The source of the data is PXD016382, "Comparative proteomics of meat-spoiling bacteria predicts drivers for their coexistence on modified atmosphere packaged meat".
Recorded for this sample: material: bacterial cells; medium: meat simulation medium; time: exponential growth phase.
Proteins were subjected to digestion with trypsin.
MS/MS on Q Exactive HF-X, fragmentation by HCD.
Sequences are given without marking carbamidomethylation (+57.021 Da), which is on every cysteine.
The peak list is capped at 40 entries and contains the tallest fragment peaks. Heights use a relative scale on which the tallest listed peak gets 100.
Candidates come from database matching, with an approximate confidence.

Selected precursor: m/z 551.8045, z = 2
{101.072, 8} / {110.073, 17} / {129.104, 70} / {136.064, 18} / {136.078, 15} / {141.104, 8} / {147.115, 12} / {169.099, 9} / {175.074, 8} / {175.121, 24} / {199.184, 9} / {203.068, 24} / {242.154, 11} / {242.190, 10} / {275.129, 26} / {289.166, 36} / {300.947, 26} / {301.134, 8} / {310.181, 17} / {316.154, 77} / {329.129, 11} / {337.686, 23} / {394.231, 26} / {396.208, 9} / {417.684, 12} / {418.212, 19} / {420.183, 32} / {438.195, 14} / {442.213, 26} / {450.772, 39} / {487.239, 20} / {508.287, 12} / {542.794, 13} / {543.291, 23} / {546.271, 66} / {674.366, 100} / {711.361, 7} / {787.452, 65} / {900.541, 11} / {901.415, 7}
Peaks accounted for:
  175.121 y1 +R
  289.166 y2 +N
  418.212 y3 +E
  546.271 y4 +Q
  674.366 y5 +K
  337.686 y5²⁺
  787.452 y6 +L
  394.231 y6²⁺
  900.541 y7 +I
  450.772 y7²⁺
  508.287 y8²⁺ +D
  203.068 b2 +SD
  316.154 b3 +I
  175.074 a2
  542.794 precursor-H2O²⁺
  543.291 precursor-NH3²⁺
  242.190 internal-LK
  101.072 imm(Q)
Top hit: SDILKQENR, very high
Modified residues: none | Theoretical neutral mass: 1101.5778 Da | Precursor mass error: +15.1 ppm | Precursor neutral mass: 1101.594 Da